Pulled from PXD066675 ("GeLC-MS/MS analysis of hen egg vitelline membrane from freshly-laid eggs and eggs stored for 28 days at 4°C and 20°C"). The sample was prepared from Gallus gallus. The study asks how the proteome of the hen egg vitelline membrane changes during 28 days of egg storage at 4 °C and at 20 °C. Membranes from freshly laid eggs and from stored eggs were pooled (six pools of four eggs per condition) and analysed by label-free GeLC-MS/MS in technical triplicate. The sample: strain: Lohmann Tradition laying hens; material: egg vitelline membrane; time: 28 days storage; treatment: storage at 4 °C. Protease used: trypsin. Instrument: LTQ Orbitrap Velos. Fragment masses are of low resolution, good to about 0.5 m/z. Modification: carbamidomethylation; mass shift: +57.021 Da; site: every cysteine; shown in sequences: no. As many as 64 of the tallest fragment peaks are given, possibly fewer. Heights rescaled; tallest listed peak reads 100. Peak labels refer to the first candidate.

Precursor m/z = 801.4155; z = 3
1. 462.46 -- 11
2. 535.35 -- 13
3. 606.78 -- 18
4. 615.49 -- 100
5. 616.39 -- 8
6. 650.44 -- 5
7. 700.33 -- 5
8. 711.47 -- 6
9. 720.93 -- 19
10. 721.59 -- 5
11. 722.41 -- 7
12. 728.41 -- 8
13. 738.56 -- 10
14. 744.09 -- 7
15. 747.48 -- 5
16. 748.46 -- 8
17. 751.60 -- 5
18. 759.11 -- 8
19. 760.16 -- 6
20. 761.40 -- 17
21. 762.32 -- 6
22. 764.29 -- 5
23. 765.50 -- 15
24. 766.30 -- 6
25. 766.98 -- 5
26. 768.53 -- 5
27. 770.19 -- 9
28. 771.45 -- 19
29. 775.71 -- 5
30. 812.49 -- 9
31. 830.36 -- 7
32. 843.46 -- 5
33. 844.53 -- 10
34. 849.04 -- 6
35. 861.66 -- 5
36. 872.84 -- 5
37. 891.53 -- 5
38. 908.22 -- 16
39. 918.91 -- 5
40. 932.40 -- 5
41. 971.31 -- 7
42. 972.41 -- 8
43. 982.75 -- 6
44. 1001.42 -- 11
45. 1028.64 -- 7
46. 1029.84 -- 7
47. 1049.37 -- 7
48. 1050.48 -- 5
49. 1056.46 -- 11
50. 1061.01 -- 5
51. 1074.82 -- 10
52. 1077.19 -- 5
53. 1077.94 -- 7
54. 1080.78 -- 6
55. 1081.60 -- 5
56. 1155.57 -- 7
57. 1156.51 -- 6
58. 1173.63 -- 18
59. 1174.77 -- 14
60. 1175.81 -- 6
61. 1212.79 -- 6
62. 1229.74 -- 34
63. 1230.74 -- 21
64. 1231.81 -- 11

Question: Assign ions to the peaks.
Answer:
462.46  y4
1229.74  y11
615.49  y11^2+
738.56  y13^2+
908.22  y16^2+
1080.78  y19^2+
720.93  y19^3+
830.36  b7
1074.82  b9
1173.63  b10
971.31  b17^2+
812.49  b7-H2O
1174.77  b10 isotope
1230.74  y11 isotope

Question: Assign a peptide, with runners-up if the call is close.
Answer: ELCGKEIPFVPNQGQKDTITK (prob. 0.99)

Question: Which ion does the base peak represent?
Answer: m/z 615.49 corresponds to y11^2+, i.e. the last 11 residues (PNQGQKDTITK), charge 2+.